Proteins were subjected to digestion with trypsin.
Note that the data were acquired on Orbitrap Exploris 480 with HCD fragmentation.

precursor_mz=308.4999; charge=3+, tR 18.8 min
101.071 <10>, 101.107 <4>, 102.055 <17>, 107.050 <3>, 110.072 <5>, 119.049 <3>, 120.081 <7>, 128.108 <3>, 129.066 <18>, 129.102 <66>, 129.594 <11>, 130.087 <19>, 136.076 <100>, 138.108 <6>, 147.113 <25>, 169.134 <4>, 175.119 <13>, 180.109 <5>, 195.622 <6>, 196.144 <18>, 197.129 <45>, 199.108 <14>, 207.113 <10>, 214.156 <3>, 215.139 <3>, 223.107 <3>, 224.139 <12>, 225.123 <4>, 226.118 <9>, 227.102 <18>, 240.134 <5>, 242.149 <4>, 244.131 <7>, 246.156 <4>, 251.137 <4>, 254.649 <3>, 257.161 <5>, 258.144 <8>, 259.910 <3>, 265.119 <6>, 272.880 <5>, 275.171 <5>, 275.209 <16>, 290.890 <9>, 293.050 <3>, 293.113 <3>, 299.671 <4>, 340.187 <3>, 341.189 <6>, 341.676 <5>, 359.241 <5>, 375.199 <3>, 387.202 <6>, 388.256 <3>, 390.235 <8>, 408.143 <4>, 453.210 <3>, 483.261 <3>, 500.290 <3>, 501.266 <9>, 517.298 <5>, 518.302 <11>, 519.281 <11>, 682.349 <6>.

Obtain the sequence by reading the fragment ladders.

The precursor at m/z 308.4999, charge 3+, has a neutral mass of 922.478 Da.

The y series goes from the C-terminus, and its starting value is water plus a proton (19.018):
y1 147.113: +128.095 = K
y2 275.209: +128.096 = K
y3 390.235: +115.026 = D
y4 519.281: +129.046 = E
y5 682.349: +163.068 = Y
Going from the last y ion to the whole peptide (MH+): 241.14 = a gap consistent with L/I + Q

From these steps alone: [241.14 Da]YEDKK.

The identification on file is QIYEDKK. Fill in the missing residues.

- QI: calculated 241.143, observed 241.14
Peptide mass: 922.476 Da (calculated).

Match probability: 99%
Matched peaks: 101.071: a1 | 101.107: imm. K | 102.055: imm. E | 129.102: y1-H2O | 129.594: y2-NH3++ | 130.087: y1-NH3 | 136.076: imm. Y | 138.108: y2++ | 147.113: y1 | 195.622: y3++ | 214.156: a2 | 224.139: b2-H2O | 225.123: b2-NH3 | 242.149: b2 | 244.131: internal DK | 251.137: y4-H2O++ | 265.119: internal YE-CO | 275.209: y2 | 293.113: internal YE | 341.676: y5++ | 387.202: b3-H2O | 390.235: y3 | 408.143: internal YED | 501.266: y4-H2O | 519.281: y4 | 682.349: y5